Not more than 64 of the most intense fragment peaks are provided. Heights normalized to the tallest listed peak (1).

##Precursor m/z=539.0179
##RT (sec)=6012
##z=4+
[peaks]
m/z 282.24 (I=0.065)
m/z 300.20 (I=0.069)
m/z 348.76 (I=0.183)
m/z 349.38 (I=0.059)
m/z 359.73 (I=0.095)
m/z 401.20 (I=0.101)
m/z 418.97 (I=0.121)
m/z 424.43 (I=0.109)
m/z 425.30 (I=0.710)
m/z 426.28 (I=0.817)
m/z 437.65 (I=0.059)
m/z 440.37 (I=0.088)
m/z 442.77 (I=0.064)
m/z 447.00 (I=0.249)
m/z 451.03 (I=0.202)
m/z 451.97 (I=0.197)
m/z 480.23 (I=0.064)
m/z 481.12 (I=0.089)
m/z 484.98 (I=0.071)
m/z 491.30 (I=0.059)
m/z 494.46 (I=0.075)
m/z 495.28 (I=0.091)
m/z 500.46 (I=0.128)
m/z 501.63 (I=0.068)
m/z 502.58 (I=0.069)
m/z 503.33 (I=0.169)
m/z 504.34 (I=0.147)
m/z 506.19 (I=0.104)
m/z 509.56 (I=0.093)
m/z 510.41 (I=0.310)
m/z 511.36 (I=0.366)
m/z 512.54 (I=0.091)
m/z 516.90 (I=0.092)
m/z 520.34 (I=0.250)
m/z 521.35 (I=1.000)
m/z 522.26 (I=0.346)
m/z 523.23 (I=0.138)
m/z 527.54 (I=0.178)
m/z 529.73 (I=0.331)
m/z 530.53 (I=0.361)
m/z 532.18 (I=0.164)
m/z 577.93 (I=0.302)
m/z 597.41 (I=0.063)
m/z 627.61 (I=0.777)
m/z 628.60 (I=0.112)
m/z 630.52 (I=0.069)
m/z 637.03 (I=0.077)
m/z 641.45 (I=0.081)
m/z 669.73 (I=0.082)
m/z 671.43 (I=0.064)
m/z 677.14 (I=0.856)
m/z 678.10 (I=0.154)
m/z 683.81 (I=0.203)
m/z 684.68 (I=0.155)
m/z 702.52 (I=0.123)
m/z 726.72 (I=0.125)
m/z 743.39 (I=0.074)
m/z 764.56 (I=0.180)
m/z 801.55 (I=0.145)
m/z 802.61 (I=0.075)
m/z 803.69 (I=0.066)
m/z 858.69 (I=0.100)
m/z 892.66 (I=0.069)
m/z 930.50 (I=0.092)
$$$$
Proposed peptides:
* TPEVTC(+71.04)VVVDVSHEDPEVK (speculative, 30%)
Measured neutral mass: 2152.042 Da
Ion assignments: 300.20 (a3), 491.30 (b9-H2O++), 500.46 (b9++), 520.34 (y9++), 577.93 (y10++), 627.61 (y11++), 677.14 (y12++), 726.72 (y13++), 801.55 (b7), 802.61 (b7 iso1)

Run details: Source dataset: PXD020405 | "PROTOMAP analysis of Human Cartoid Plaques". The sample was sourced from Homo sapiens. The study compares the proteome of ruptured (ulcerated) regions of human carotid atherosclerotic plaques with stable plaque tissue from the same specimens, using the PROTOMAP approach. Digestion was done with trypsin. For these spectra the fragmentation method was CID. MS2 resolution: low (0.5 m/z tolerance).